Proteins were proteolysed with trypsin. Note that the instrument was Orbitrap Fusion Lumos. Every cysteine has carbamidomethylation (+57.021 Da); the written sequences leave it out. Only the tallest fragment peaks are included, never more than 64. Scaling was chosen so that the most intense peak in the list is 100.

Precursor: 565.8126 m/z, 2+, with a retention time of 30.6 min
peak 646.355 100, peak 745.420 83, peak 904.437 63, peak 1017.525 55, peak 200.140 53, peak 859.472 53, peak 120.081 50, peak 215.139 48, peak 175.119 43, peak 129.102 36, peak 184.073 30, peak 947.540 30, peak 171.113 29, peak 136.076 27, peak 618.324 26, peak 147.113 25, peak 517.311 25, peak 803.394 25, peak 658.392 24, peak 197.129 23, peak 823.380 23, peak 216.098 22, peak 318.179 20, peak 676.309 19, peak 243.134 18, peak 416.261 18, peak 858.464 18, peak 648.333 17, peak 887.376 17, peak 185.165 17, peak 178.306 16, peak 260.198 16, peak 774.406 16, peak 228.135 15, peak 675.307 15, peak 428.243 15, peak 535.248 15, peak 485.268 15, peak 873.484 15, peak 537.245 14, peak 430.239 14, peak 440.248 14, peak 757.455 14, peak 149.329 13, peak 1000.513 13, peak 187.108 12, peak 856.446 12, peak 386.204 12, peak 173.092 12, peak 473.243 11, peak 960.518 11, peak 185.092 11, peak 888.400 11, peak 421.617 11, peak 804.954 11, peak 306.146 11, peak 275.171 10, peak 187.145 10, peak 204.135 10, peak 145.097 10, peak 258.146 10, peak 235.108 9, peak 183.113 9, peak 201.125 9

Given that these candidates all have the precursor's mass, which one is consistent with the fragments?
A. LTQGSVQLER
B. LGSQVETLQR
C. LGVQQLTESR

Choice B, LGSQVETLQR. How many b and y ions does each candidate match? 3 for A, 12 for B and 4 for C.

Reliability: 99%
Fragment matches:
175.119 → y1
416.261 → y3
517.311 → y4
646.355 → y5
745.420 → y6
873.484 → y7
960.518 → y8
1017.525 → y9
171.113 → b2
258.146 → b3
386.204 → b4
485.268 → b5
856.446 → y7-NH3
428.243 → y7-H2O++
1000.513 → y9-NH3